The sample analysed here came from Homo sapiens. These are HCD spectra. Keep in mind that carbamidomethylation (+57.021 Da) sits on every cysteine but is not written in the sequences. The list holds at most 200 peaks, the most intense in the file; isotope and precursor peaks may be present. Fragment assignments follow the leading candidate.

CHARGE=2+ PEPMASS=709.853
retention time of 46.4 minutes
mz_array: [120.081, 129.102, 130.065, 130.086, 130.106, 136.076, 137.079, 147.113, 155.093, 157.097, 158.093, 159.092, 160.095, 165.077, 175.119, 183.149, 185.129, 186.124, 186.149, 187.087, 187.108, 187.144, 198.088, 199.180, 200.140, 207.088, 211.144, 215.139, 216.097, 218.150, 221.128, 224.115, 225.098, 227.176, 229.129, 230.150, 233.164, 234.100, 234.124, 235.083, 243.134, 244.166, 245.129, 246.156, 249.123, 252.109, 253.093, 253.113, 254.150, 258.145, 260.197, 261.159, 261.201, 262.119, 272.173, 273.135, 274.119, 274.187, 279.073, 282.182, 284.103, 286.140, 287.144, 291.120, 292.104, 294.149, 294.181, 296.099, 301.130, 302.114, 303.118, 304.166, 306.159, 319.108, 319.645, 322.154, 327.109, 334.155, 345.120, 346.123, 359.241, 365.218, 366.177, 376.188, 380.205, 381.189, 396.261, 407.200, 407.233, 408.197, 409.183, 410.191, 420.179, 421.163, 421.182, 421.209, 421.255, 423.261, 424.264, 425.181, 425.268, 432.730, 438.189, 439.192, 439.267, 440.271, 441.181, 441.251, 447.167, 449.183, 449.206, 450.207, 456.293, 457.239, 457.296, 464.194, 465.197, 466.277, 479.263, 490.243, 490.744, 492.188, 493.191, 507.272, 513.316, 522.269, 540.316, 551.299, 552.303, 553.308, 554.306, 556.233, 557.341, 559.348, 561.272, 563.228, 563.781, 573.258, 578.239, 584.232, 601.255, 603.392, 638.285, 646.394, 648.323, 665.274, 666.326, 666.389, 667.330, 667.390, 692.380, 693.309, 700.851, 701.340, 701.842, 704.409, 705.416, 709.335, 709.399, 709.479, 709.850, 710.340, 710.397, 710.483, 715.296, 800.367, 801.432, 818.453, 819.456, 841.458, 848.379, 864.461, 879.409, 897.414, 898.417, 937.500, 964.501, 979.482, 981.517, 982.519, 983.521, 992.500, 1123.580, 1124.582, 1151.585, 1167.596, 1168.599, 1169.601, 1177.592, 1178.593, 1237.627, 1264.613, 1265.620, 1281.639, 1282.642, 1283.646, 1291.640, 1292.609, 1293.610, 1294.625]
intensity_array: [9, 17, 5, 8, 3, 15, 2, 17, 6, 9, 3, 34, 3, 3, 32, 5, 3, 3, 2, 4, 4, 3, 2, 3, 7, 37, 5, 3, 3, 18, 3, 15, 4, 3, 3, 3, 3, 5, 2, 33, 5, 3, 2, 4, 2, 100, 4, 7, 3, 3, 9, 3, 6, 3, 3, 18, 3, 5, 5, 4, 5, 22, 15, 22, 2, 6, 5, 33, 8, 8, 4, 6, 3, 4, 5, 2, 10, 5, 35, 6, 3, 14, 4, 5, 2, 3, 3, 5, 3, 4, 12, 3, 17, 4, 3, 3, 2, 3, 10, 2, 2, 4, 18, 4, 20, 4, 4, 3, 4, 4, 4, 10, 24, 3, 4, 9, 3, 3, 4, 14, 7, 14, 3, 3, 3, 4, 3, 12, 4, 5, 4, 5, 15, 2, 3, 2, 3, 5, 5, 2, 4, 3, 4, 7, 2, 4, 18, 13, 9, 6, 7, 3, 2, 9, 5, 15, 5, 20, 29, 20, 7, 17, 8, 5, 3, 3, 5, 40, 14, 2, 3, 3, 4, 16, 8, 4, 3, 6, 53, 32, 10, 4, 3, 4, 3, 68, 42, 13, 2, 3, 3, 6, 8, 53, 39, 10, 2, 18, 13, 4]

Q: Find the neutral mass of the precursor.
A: Taking the proton mass 1.00728 off the m/z and then multiplying by 2 gives 1417.691 Da.

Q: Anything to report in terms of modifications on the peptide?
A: No, nothing to report.

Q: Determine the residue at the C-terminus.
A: Arginine, i.e. R.

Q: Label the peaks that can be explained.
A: y1 +R (175.119) | y2 +A (246.156) | y3 +L (359.241) | y4 +P (456.293) | y5 +T (557.341) | y6 +F (704.409) | y7 +N (818.453) | y8 +Y (981.517) | y9 +W (1167.596) | y10 +N (1281.639) | b2 +HN (252.109) | b3 +W (438.189) | b4 +Y (601.255) | b5 +N (715.296) | y1-NH3 (158.093) | y2-NH3 (229.129) | y4-NH3 (439.267) | y5-NH3 (540.316) | y7-NH3 (801.432) | y10-NH3 (1264.613) | b2-H2O (234.100) | b2-NH3 (235.083) | b3-H2O (420.179) | b3-NH3 (421.163) | a2 (224.115) | a4 (573.258) | parent-H2O^2+ (700.851) | parent-NH3^2+ (701.340) | parent^2+ (709.850) | internal PL-CO (183.149) | internal LA (185.129) | internal PL (211.144) | internal FT-CO (221.128) | internal NF-CO (234.124) | internal FT (249.123) | internal NF (262.119) | internal NW-CO (273.135) | internal PLA (282.182) | internal NW (301.130) | internal YNF (425.181) | internal NWY (464.194) | internal NWYN (578.239) | imm F (120.081) | imm Y (136.076) | imm W (159.092) | imm Y 13C (137.079) | imm W 13C (160.095) | b2 13C (253.113) | b3-H2O 13C (421.182) | b3 13C (439.192) | y4-NH3 13C (440.271) | y4 13C (457.296) | internal NWY 13C (465.197) | parent-NH3^2+ 13C (701.842) | y6 13C (705.416) | y7 13C (819.456) | y8 13C (982.519) | y8 13C2 (983.521) | y9 13C (1168.599) | y9 13C2 (1169.601) | y10-NH3 13C (1265.620) | y10 13C (1282.642) | y10 13C2 (1283.646)

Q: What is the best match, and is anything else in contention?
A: HNWYNFTPLAR
Confidence in the match: confident

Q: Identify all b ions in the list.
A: b2, b3, b4 and b5.

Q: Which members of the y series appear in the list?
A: y1, y2, y3, y4, y5, y6, y7, y8, y9 and y10.

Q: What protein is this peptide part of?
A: General transcription factor IIF subunit 1 (GTF2F1, P35269), residues 141 to 151.

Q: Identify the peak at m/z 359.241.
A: The ion y3 accounts for m/z 359.241: the last 3 residues (LAR), charge 1+.